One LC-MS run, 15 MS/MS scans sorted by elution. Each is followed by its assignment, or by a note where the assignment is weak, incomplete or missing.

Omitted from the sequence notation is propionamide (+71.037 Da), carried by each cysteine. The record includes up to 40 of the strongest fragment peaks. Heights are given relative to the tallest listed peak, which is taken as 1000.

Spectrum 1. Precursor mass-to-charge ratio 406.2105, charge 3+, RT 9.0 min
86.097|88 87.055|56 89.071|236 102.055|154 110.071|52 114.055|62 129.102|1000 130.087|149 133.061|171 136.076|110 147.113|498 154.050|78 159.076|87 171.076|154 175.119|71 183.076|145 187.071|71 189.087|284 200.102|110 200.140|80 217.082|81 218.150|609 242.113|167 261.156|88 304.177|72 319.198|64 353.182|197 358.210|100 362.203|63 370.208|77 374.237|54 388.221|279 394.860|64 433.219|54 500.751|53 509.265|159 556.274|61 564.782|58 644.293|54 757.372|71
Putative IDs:
1) AQGEEKAEIKN [90%]
Monoisotopic mass: 1215.6095 Da; Bonds covered: 4 of 10; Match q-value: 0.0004; Taxon: Bos taurus
Labelled peaks: y(1) at 133.06; y(2) at 261.16; y(3) at 374.24; y(9)++ at 509.27; b(2) at 200.10; y(9)-NH3++ at 500.75; y(10)-NH3++ at 564.78; b(2)-NH3 at 183.08; Imm-L/I at 86.10; Imm-N at 87.06; Imm-E at 102.06

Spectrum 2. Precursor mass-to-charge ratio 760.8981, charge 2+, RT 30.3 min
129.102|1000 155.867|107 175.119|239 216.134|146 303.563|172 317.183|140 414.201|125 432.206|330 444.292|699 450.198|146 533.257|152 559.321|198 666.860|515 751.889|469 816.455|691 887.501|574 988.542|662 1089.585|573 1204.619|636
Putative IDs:
1) TSKDTTASAVDVGLR [99%]
Monoisotopic mass: 1519.7842 Da; Bonds covered: 9 of 14; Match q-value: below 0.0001
Labelled peaks: y(1) at 175.12; y(4) at 444.29; y(5) at 559.32; y(8) at 816.46; y(9) at 887.50; y(10) at 988.54; y(11) at 1089.59; y(12) at 1204.62; y(13)++ at 666.86; b(3) at 317.18; b(4) at 432.21; b(5) at 533.26; b(4)-H2O at 414.20; precursor-H2O++ at 751.89; internal SK at 216.13

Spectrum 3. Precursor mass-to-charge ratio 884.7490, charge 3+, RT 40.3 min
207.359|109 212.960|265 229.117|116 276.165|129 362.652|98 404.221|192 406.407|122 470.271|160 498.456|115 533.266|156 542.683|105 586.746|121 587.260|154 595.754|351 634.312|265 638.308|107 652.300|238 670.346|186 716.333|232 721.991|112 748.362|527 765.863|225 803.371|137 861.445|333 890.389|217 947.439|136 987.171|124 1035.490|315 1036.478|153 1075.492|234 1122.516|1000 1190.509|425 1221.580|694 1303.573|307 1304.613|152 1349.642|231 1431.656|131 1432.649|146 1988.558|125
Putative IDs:
1) RLAEAM(+15.99)DSGQDLQVSCLNTEQTR [99%]
Monoisotopic mass: 2651.2279 Da; Bonds covered: 16 of 22; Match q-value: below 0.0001; Taxon: Bos taurus
Labelled peaks: y(2) at 276.17; y(3) at 404.22; y(4) at 533.27; y(5) at 634.31; y(6) at 748.36; y(7) at 861.45; y(8) at 1035.49; y(9) at 1122.52; y(10) at 1221.58; y(11) at 1349.64; b(4) at 470.27; b(7) at 803.37; b(8) at 890.39; b(9) at 947.44; b(10) at 1075.49; b(11) at 1190.51; b(11)++ at 595.75; b(12) at 1303.57; b(12)++ at 652.30; b(13) at 1431.66; b(13)++ at 716.33; b(14)++ at 765.86; b(6)-H2O at 670.35; b(11)-H2O++ at 586.75; internal DL at 229.12; b(13) isotope at 1432.65

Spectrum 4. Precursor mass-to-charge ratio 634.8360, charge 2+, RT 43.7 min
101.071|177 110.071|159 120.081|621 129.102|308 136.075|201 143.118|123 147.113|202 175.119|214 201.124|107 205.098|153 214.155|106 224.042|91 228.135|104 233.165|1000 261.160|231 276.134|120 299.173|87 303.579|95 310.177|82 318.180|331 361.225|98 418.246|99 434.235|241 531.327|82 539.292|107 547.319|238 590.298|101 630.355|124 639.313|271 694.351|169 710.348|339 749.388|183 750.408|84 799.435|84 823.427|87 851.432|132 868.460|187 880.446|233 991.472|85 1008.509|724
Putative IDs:
1) IFGAGLASGANYK [99%]
Monoisotopic mass: 1267.6561 Da; Bonds covered: 8 of 12; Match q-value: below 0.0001; Taxon: Bos taurus
Labelled peaks: y(1) at 147.11; y(2) at 310.18; y(6) at 639.31; y(7) at 710.35; y(8) at 823.43; y(9) at 880.45; y(11) at 1008.51; b(2) at 261.16; b(3) at 318.18; b(7) at 630.36; y(1)-H2O at 129.10; y(11)-NH3 at 991.47; a(2) at 233.17; internal FG at 205.10; internal FGA at 276.13; internal GAGL at 299.17; Imm-F at 120.08; Imm-Y at 136.08

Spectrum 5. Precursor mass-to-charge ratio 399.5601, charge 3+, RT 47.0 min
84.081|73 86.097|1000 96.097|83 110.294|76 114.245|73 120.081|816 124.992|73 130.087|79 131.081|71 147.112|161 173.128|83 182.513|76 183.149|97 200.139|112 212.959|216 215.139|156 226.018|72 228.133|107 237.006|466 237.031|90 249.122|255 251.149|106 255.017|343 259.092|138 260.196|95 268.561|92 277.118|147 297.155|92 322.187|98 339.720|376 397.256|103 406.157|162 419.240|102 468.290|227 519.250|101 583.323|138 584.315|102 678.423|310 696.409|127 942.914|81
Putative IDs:
1) FEEIPIAHIK [99%]
Monoisotopic mass: 1195.6601 Da; Bonds covered: 7 of 9; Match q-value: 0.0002; Taxon: Bos taurus
Labelled peaks: y(1) at 147.11; y(2) at 260.20; y(3) at 397.26; y(4) at 468.29; y(6) at 678.42; y(6)++ at 339.72; b(2) at 277.12; b(3) at 406.16; b(4) at 519.25; y(1)-NH3 at 130.09; a(2) at 249.12; internal HI at 251.15; internal EE at 259.09; internal IAH at 322.19; internal PIAH at 419.24; Imm-K-NH3 at 84.08; Imm-L/I at 86.10; Imm-F at 120.08

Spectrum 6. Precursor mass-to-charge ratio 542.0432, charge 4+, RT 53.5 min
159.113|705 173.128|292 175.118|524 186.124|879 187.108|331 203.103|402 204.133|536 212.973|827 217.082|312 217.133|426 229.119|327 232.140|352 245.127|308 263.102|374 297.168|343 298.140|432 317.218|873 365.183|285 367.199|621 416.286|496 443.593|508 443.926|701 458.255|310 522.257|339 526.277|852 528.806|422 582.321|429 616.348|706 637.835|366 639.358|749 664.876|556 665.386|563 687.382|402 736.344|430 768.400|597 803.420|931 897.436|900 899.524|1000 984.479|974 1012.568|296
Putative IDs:
1) TEKYVDTPFGKPSDALVLGK [90%]
Monoisotopic mass: 2164.1416 Da; Bonds covered: 8 of 19; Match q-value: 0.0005; Taxon: Bos taurus
Labelled peaks: y(2) at 204.13; y(3) at 317.22; y(3)++ at 159.11; y(4) at 416.29; y(9) at 899.52; y(12)++ at 616.35; y(13)++ at 664.88; y(13)+++ at 443.59; b(4) at 522.26; b(6) at 736.34; y(2)-H2O at 186.12; y(2)-NH3 at 187.11; a(2) at 203.10; y(13)+++ isotope at 443.93

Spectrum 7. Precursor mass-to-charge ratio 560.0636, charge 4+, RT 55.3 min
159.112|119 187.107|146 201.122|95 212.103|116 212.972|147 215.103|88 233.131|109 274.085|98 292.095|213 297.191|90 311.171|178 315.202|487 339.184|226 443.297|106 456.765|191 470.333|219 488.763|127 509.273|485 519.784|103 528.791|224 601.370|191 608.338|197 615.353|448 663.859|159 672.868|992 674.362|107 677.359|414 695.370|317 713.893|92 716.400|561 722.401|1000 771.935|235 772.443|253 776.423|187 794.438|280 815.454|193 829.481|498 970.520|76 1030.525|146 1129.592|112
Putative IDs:
1) VPTPNVSVVDLTCRLEKPAK [85%]
2) anything else [15%]
Monoisotopic mass: 2236.2249 Da; Bonds covered: 8 of 19; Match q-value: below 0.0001
Labelled peaks: y(3) at 315.20; y(4) at 443.30; y(10)++ at 615.35; y(11)++ at 672.87; y(12)++ at 722.40; y(13)++ at 771.94; y(14)++ at 815.45; b(5) at 509.27; b(6) at 608.34; b(7) at 695.37; b(8) at 794.44; y(2)-NH3 at 201.12; y(3)-H2O at 297.19; y(11)-H2O++ at 663.86; y(12)-NH3++ at 713.89; b(7)-H2O at 677.36; b(8)-H2O at 776.42; internal VS-CO at 159.11; internal VS at 187.11; internal PN at 212.10; internal VD at 215.10; internal PNV at 311.17; y(13)++ isotope at 772.44
Another precursor seems to contribute: GSM(+15.99)IDMPLLK (2+), giving b(3) at 292.10; y(4) at 470.33; y(5) at 601.37; y(6) at 716.40; y(7) at 829.48

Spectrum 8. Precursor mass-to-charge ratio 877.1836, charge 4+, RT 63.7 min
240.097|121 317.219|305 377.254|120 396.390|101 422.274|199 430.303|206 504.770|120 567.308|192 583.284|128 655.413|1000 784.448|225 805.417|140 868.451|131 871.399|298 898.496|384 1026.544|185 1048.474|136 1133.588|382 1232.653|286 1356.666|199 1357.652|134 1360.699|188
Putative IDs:
1) KPPVPLDWAEVQSQGEETSASDQQNEPQLGLK [90%]
Monoisotopic mass: 3504.7009 Da; Bonds covered: 11 of 31; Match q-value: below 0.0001; Taxon: Bos taurus
Labelled peaks: y(3) at 317.22; y(4) at 430.30; y(6) at 655.41; y(7) at 784.45; y(8) at 898.50; y(9) at 1026.54; y(12) at 1356.67; b(4) at 422.27; b(10) at 1133.59; b(10)++ at 567.31; b(11) at 1232.65; b(12) at 1360.70; y(9)-H2O++ at 504.77; internal PLDWA at 583.28

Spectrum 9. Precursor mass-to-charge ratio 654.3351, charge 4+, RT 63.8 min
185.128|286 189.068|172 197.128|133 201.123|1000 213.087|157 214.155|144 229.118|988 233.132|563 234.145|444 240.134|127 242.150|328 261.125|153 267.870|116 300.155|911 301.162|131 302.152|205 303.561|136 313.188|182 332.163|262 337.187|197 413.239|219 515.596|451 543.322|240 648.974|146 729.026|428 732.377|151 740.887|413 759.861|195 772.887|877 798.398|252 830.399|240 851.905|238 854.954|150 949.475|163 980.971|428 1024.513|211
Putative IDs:
1) DLAIQLGMLDPAEKDEKGM(+15.99)PVTAR [90%]
Monoisotopic mass: 2613.3142 Da; Bonds covered: 7 of 23; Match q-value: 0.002; Taxon: Bos taurus
Labelled peaks: y(5) at 543.32; y(14)++ at 772.89; y(14)+++ at 515.60; y(15)++ at 830.40; y(18)++ at 980.97; b(2) at 229.12; b(3) at 300.16; b(4) at 413.24; y(14)-CH4SO++ at 740.89; y(15)-CH4SO++ at 798.40; a(2) at 201.12; internal LA at 185.13; internal GM at 189.07; internal PV at 197.13; internal DP at 213.09; internal IQ-CO at 214.16; internal IQ at 242.15; internal LGM at 302.15; internal AIQ at 313.19

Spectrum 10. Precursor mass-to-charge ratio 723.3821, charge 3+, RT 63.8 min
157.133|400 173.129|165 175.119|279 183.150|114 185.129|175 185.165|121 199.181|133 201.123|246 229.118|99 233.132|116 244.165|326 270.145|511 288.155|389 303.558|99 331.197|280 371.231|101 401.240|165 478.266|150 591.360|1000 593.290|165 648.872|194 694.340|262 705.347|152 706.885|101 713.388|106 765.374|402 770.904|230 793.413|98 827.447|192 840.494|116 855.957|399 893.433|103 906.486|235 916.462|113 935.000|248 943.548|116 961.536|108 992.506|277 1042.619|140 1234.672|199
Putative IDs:
1) ALDGTGLEDDPQAVLQTIRR [90%]
Monoisotopic mass: 2167.1233 Da; Bonds covered: 9 of 19; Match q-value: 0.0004; Taxon: Bos taurus
Labelled peaks: y(1) at 175.12; y(10)++ at 591.36; y(11)++ at 648.87; y(13)++ at 770.90; y(14)++ at 827.45; y(15)++ at 855.96; y(16)++ at 906.49; y(17)++ at 935.00; y(18)++ at 992.51; b(2) at 185.13; a(2) at 157.13; internal LD-CO at 201.12; internal LD at 229.12

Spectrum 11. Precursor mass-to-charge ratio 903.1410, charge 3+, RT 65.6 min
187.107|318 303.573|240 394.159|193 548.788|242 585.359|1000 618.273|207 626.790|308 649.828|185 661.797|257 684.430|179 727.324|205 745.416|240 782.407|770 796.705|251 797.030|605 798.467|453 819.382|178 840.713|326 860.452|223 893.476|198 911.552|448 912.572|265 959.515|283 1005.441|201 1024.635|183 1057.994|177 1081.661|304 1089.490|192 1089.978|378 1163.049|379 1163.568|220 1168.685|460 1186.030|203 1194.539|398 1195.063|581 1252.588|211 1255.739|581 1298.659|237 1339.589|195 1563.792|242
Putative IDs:
1) GASISHCPNSNLSLSSGLLNVPEVLK [90%]
Monoisotopic mass: 2706.4011 Da; Bonds covered: 12 of 25; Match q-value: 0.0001; Taxon: Bos taurus
Labelled peaks: y(5) at 585.36; y(6) at 684.43; y(7) at 798.47; y(8) at 911.55; y(9) at 1024.64; y(10) at 1081.66; y(11) at 1168.69; y(12) at 1255.74; y(24)+++ at 860.45; b(7) at 727.32; b(12) at 1252.59; b(12)++ at 626.79; b(13) at 1339.59; b(12)-NH3++ at 618.27; b(13)-NH3++ at 661.80

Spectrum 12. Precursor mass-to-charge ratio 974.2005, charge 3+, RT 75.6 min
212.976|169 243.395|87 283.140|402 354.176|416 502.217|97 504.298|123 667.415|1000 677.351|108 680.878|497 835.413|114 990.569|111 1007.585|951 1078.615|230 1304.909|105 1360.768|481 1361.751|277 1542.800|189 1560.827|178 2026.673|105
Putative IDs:
1) GPPPSGIATLVSGIAGGGAPGQAPGSVPGPGLVK [60%]
2) anything else [40%]
Labelled peaks: y(7) at 667.42; y(11) at 1007.59; y(11)++ at 504.30; y(12) at 1078.62; y(15) at 1360.77; y(15)++ at 680.88; b(8) at 677.35; b(11) at 990.57; b(19) at 1560.83; b(19)-H2O at 1542.80; internal PGQ at 283.14; internal APGQ at 354.18

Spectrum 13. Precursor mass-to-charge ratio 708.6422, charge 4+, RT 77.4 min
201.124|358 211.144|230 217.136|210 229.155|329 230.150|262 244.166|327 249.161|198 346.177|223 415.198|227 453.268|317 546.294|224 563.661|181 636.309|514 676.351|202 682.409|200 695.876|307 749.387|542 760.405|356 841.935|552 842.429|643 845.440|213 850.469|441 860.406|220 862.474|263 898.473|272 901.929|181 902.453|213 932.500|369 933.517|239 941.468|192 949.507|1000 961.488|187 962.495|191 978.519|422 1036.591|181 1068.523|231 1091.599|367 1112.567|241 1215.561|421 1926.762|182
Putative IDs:
1) TKPLLEPGTVLYEGELLQFAEDIKK [90%]
Monoisotopic mass: 2830.5368 Da; Bonds covered: 9 of 24; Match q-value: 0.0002
Labelled peaks: y(7) at 850.47; y(8) at 978.52; y(9) at 1091.60; y(9)++ at 546.29; y(12)++ at 695.88; y(13)++ at 760.41; y(14)++ at 841.94; y(15)++ at 898.47; b(2) at 230.15; b(6) at 682.41; b(10) at 1036.59; y(8)-NH3 at 961.49; b(16)-NH3++ at 862.47; internal PLLE at 453.27; y(14)++ isotope at 842.43; y(8)-NH3 isotope at 962.50

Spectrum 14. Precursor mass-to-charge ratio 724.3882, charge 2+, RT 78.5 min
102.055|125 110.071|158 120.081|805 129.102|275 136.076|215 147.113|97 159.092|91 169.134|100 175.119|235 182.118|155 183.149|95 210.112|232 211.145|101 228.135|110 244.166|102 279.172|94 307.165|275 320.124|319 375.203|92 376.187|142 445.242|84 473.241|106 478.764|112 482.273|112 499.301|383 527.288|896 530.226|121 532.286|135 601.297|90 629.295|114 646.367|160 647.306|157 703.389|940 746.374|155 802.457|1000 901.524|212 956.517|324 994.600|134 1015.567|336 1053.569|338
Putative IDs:
1) GDFLNVVGFPLNR [99%]
Monoisotopic mass: 1446.7619 Da; Bonds covered: 8 of 12; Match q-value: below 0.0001
Labelled peaks: y(1) at 175.12; y(4) at 499.30; y(5) at 646.37; y(6) at 703.39; y(7) at 802.46; y(8) at 901.52; y(9) at 1015.57; b(3) at 320.12; y(4)-NH3 at 482.27; b(5)-NH3 at 530.23; b(6)-NH3 at 629.30; internal PL-CO at 183.15; internal PL at 211.15; internal LN at 228.14; internal FLN at 375.20; internal DFL at 376.19; Imm-F at 120.08

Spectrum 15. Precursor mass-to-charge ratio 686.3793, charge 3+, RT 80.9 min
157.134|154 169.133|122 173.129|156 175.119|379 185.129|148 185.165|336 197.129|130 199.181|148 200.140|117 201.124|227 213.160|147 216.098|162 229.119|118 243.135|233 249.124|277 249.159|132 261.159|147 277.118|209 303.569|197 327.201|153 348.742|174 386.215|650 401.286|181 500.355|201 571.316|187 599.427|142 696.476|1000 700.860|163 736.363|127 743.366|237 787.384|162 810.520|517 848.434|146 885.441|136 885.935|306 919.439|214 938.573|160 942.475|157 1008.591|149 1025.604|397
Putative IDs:
1) FESEILEAISQNPVVIIR [99%]
Monoisotopic mass: 2056.1205 Da; Bonds covered: 10 of 17; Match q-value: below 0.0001; Taxon: Bos taurus
Labelled peaks: y(1) at 175.12; y(3) at 401.29; y(4) at 500.36; y(5) at 599.43; y(6) at 696.48; y(6)++ at 348.74; y(7) at 810.52; y(8) at 938.57; y(9) at 1025.60; b(2) at 277.12; b(8) at 919.44; y(9)-NH3 at 1008.59; a(2) at 249.12; internal AI-CO at 157.13; internal PV-CO at 169.13; internal IS-CO at 173.13; internal AI at 185.13; internal VI-CO at 185.17; internal PV at 197.13; internal IS at 201.12; internal VI at 213.16; internal SQ at 216.10; internal EI at 243.14

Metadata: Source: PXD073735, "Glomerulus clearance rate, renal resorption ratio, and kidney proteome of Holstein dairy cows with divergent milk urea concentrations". Derived from Bos taurus. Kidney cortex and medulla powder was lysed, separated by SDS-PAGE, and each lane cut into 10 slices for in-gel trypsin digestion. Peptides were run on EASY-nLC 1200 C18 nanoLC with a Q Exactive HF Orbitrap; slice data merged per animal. Experimental condition: strain: German Holstein; material: kidney cortex and medulla; medium: total mixed ration, 15% crude protein. Proteins were subjected to digestion with trypsin. The mass spectrometer used for acquisition was Q Exactive HF.